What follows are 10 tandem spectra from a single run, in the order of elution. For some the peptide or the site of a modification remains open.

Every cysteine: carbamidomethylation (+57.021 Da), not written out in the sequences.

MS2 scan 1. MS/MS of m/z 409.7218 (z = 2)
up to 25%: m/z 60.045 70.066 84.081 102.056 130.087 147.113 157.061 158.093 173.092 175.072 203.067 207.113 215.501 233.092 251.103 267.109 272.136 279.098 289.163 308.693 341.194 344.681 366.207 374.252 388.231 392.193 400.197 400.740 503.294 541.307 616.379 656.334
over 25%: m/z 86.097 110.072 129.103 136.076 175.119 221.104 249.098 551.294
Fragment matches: 60.045 [a1] | 84.081 [immonium K-17] | 86.097 [immonium L/I] | 102.056 [immonium E] | 158.093 [y1-17] | 175.072 [a2] | 175.119 [y1] | 203.067 [b2] | 308.693 [y5^2+] | 366.207 [y6^2+] | 374.252 [y3] | 503.294 [y4] | 616.379 [y5]
Call: SDLEAKR (very high, 99%)
Molecular formula: C33H59N11O13
Calculated monoisotopic mass: 817.4294 Da
Explained intensity: 34%
Protein's organism: Ectocarpus siliculosus

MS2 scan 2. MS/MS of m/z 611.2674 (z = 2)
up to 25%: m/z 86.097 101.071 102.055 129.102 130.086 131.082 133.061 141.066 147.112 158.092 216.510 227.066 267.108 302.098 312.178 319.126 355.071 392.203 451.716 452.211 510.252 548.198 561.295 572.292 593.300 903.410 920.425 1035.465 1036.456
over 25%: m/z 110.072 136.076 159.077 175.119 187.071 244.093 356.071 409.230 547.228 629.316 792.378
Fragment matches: 101.071 [immonium Q] | 102.055 [immonium E] | 110.072 [immonium H] | 136.076 [immonium Y] | 158.092 [y1-17] | 159.077 [a2] | 175.119 [y1] | 187.071 [b2] | 244.093 [internal-DQ] | 302.098 [b3] | 312.178 [y2] | 392.203 [y3-17] | 409.230 [y3] | 452.211 [y7-17^2+] | 572.292 [y4] | 629.316 [y5] | 792.378 [y6] | 903.410 [y7-17] | 1035.465 [y8]
Call: GEDQYGYPHR (very high, 99%)
Molecular formula: C53H72N16O18
Calculated monoisotopic mass: 1220.5210 Da
Explained intensity: 69%
Protein's organism: Ectocarpus siliculosus

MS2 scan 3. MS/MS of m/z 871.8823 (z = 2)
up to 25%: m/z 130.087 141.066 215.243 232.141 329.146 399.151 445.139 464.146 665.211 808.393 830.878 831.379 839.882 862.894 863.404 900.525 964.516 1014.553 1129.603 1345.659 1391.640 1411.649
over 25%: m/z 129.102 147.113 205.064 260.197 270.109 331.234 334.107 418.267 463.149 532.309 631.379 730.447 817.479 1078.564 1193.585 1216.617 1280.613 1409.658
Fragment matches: 129.102 [y1-18] | 130.087 [y1-17] | 141.066 [b2-64] | 147.113 [y1] | 205.064 [b2] | 260.197 [y2] | 270.109 [b3-64] | 331.234 [y3] | 334.107 [b3] | 399.151 [b4-64] | 418.267 [y4] | 445.139 [b4-18] | 463.149 [b4] | 464.146 [internal-SDNM(ox)] | 532.309 [y5] | 631.379 [y6] | 665.211 [b6] | 730.447 [y7] | 817.479 [y8] | 839.882 [prec-64^2+] | 964.516 [y9] | 1014.553 [y10-64] | 1078.564 [y10] | 1193.585 [y11] | 1216.617 [y12-64] | 1280.613 [y12] | 1345.659 [y13-64] | 1391.640 [y13-18] | 1409.658 [y13]
Call: M(ox)GEESDNM(ox)SVVNSALK (very high, 99%)
Molecular formula: C68H115N19O30S2
Calculated monoisotopic mass: 1741.7499 Da
Explained intensity: 88%
Protein's organism: Ectocarpus siliculosus

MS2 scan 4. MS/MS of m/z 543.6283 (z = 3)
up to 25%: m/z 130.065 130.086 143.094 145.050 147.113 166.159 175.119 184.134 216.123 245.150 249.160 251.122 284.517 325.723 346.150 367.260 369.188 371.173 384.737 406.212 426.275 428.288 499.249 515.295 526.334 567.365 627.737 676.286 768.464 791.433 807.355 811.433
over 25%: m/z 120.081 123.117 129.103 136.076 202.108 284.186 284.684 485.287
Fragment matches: 129.103 [y1-18] | 130.086 [y1-17] | 136.076 [immonium Y] | 147.113 [y1] | 428.288 [y4] | 791.433 [y7]
Call: KLPWSPEYEAPLAK (low, 60%)

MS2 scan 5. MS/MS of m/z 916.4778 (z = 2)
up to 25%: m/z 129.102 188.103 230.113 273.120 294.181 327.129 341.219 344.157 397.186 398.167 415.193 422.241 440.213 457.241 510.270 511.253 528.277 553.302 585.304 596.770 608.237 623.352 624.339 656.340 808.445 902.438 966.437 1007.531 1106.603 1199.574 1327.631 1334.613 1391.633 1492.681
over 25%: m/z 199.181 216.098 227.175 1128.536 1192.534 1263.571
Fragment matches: 440.213 [b8-17^2+] | 808.445 [y13^2+] | 1007.531 [y8] | 1106.603 [y9]
Call: TDKPFHVAFQPEFLR (low, 60%)
Probably mixed in: LINTGAAPEYM(ox)AYQFK [z=2] - 227.175 [b2] | 294.181 [y2] | 341.219 [b3] | 422.241 [y3] | 585.304 [y4] | 656.340 [y5] | 966.437 [y7] | 1192.534 [y9] | 1263.571 [y10] | 1334.613 [y11] | 1391.633 [y12] | 1492.681 [y13]

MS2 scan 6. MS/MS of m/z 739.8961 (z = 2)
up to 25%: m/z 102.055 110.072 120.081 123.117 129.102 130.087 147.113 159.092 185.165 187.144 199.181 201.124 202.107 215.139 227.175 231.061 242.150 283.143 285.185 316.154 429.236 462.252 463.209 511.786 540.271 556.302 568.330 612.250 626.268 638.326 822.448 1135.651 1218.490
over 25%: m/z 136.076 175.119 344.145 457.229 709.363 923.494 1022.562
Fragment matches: 136.076 [immonium Y] | 175.119 [y1] | 187.144 [internal-TL-28] | 199.181 [internal-LI-28] | 201.124 [internal-VT] | 215.139 [internal-TL] | 227.175 [internal-LI] | 231.061 [b2] | 242.150 [internal-LAG] | 316.154 [a3] | 344.145 [b3] | 429.236 [a4] | 457.229 [b4] | 462.252 [y8^2+] | 511.786 [y9^2+] | 556.302 [b5] | 568.330 [y10^2+] | 638.326 [y5] | 709.363 [y6] | 822.448 [y7] | 923.494 [y8] | 1022.562 [y9] | 1135.651 [y10]
Call: DDLIVTLAGYKDR (very high, 99%)
Molecular formula: C65H107N17O22
Calculated monoisotopic mass: 1477.7777 Da
Explained intensity: 78%
Protein's organism: Ectocarpus siliculosus

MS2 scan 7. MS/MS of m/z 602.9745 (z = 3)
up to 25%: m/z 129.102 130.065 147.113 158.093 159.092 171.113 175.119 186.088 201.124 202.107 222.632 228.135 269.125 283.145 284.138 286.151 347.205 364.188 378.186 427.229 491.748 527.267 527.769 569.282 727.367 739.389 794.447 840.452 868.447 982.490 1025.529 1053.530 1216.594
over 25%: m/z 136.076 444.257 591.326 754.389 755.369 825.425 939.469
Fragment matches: 136.076 [immonium Y] | 158.093 [y1-17] | 159.092 [immonium W] | 175.119 [y1] | 186.088 [internal-NA] | 222.632 [y4^2+] | 228.135 [internal-IN] | 269.125 [b2-17] | 284.138 [internal-PW] | 286.151 [b2] | 347.205 [y3] | 378.186 [b5^2+] | 427.229 [y4-17] | 444.257 [y4] | 491.748 [b7^2+] | 527.267 [b8^2+] | 527.769 [b8^2+ M+1] | 569.282 [b4] | 591.326 [y5] | 727.367 [a5] | 754.389 [y6] | 755.369 [b5] | 825.425 [y7] | 840.452 [a6] | 868.447 [b6] | 939.469 [y8] | 982.490 [b7] | 1025.529 [a8] | 1053.530 [b8] | 1216.594 [b9]
Call: ERPWWINAYFPATR (very high, 99%)
Molecular formula: C87H119N23O20
Calculated monoisotopic mass: 1805.9002 Da
Explained intensity: 85%
Protein's organism: Ectocarpus siliculosus

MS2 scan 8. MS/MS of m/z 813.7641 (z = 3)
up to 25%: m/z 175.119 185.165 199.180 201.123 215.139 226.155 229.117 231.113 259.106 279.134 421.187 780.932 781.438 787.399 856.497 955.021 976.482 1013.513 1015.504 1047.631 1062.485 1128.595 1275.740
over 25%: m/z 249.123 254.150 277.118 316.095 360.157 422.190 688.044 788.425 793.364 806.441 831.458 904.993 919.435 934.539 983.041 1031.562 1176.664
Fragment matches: 201.123 [y4-17^2+] | 226.155 [internal-KP] | 229.117 [internal-EV] | 249.123 [a2] | 254.150 [internal-PGV] | 259.106 [b2-18] | 277.118 [b2] | 360.157 [b3-18] | 688.044 [y20^3+] | 780.932 [y15^2+] | 781.438 [y15^2+ M+1] | 788.425 [y8-18] | 806.441 [y8] | 831.458 [y16^2+] | 904.993 [y17^2+] | 934.539 [y9] | 983.041 [y19^2+] | 1031.562 [y20^2+] | 1047.631 [y10] | 1176.664 [y11] | 1275.740 [y12]
Call: EFTPGVFTGEVVEIKPSGFTGLK (very high, 99%)
Molecular formula: C114H175N25O34
Calculated monoisotopic mass: 2438.2733 Da
Explained intensity: 68%
Protein's organism: Ectocarpus siliculosus

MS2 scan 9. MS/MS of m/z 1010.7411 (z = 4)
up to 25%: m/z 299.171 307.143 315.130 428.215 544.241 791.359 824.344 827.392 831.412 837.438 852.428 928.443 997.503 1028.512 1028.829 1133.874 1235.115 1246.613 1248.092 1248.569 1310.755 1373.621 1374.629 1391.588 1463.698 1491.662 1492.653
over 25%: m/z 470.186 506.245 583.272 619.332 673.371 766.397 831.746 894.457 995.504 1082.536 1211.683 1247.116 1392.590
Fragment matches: 299.171 [b3] | 307.143 [y2] | 315.130 [internal-GQE] | 428.215 [b4] | 673.371 [y6] | 827.392 [b8] | 894.457 [y23^3+] | 928.443 [b18^2+] | 1211.683 [y11] | 1235.115 [y21^2+] | 1310.755 [y12]
Call: LGQEVDNAMSAGADIVHFDVMDNHYVPNLTIGPLVCK (high, 90%)
Molecular formula: C176H275N47O56S3
Calculated monoisotopic mass: 4038.9278 Da
Explained intensity: 31%
Protein's organism: Ectocarpus siliculosus

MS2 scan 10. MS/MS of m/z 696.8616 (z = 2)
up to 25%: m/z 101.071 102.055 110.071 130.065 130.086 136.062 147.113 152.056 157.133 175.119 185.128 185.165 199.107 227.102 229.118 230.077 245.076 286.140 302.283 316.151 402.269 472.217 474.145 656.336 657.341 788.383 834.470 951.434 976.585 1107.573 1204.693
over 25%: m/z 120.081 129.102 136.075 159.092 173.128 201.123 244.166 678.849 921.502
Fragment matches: 102.055 [immonium E] | 120.081 [immonium F] | 129.102 [y1-18] | 130.086 [y1-17] | 147.113 [y1] | 159.092 [immonium W] | 286.140 [b3] | 402.269 [y4] | 472.217 [b4] | 834.470 [y8] | 921.502 [y9] | 1107.573 [y10]
Call: GDLWSGFVEAALK (high, 90%)
Molecular formula: C65H97N15O19
Calculated monoisotopic mass: 1391.7085 Da
Explained intensity: 38%
Protein's organism: Ectocarpus siliculosus

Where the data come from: In terms of species, the sample is from Ectocarpus siliculosus. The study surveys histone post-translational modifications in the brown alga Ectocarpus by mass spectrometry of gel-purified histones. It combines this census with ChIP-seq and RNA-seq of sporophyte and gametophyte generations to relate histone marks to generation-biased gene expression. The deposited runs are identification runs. Sample details: strain: Ec32; material: histones from isolated nuclei; extract: acid-extracted histones, SDS-PAGE gel band, protease digest. The protease used was trypsin. The mass spectrometer used was Q Exactive HF-X, with HCD as the fragmentation method.